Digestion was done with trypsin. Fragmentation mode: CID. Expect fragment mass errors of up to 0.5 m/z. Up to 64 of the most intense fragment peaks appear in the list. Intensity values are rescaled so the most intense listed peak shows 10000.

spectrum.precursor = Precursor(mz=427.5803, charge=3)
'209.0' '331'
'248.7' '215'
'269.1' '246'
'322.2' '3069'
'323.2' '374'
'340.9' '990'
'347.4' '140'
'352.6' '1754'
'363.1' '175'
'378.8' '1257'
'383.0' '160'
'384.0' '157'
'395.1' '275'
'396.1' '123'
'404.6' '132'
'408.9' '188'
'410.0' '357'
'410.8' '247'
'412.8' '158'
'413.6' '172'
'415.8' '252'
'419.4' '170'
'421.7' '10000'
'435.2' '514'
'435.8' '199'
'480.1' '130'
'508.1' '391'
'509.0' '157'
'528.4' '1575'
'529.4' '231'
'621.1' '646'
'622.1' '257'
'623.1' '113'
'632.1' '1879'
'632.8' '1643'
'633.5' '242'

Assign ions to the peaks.
b2-NH3 209.0, y4++ 248.7, y5++ 322.2, y8+++ 352.6, y6++ 378.8, b3-NH3 395.1, precursor-H2O+++ 421.7, y8++ 528.4

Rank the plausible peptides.
* QPWLIFLAHR [95%]